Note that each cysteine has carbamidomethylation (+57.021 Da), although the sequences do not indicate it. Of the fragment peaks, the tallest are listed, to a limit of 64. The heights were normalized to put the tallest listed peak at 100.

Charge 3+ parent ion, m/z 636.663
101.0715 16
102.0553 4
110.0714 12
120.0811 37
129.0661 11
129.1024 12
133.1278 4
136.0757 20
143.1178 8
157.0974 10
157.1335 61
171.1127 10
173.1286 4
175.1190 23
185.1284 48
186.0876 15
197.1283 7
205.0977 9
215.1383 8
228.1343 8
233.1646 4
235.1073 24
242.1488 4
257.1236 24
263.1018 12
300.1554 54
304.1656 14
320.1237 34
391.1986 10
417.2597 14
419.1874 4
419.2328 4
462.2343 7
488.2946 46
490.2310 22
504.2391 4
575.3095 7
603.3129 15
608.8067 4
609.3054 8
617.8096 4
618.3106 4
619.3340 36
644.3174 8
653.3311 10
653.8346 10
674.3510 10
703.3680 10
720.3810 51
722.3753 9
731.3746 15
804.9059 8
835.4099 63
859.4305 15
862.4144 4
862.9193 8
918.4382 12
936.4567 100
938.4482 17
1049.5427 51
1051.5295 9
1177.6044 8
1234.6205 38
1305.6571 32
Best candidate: LADFGVAGQLTDTMAKRN, confident
Modifications: none
Chemical formula: C81H134N24O27S
Measured neutral mass: 1906.967 Da
Annotation:
101.0715 16 Q immonium
102.0553 4 unassigned
110.0714 12 unassigned
120.0811 37 F immonium
129.0661 11 int(AG)
129.1024 12 int(GV-CO)
133.1278 4 unassigned
136.0757 20 unassigned
143.1178 8 int(VA-CO)
157.0974 10 int(GV)
157.1335 61 a2+
171.1127 10 int(VA)
173.1286 4 unassigned
175.1190 23 unassigned
185.1284 48 b2+
186.0876 15 int(GQ)
197.1283 7 int(LT-H2O)
205.0977 9 int(FG)
215.1383 8 int(LT)
228.1343 8 int(GVA)
233.1646 4 unassigned
235.1073 24 int(DF-CO)
242.1488 4 int(QL)
257.1236 24 int(AGQ)
263.1018 12 int(DF)
300.1554 54 b3+
304.1656 14 int(FGV)
320.1237 34 int(DFG)
391.1986 10 unassigned
417.2597 14 y3+
419.1874 4 unassigned
419.2328 4 unassigned
462.2343 7 unassigned
488.2946 46 y4+
490.2310 22 unassigned
504.2391 4 unassigned
575.3095 7 unassigned
603.3129 15 b6+
608.8067 4 y11-H2O++
609.3054 8 y11-NH3++
617.8096 4 y11++
618.3106 4 y11++ isotope
619.3340 36 y5+
644.3174 8 unassigned
653.3311 10 y12++
653.8346 10 y12++ isotope
674.3510 10 b7+
703.3680 10 unassigned
720.3810 51 y6+
722.3753 9 y14-H2O++
731.3746 15 b8+
804.9059 8 y15++
835.4099 63 y7+
859.4305 15 b9+
862.4144 4 unassigned
862.9193 8 unassigned
918.4382 12 y8-H2O+
936.4567 100 y8+
938.4482 17 unassigned
1049.5427 51 y9+
1051.5295 9 unassigned
1177.6044 8 y10+
1234.6205 38 y11+
1305.6571 32 y12+

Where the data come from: Sampled organism(s): Homo sapiens. Experimental condition: extract: diGly (K-epsilon-GG) ubiquitin remnant enrichment; method: triplex SILAC (light/medium/heavy), basic reversed-phase fractionation, Q Exactive; silac mix: light DMSO, medium lenalidomide 1 uM, heavy lenalidomide 10 uM; fraction: 2. Acquired with HCD fragmentation.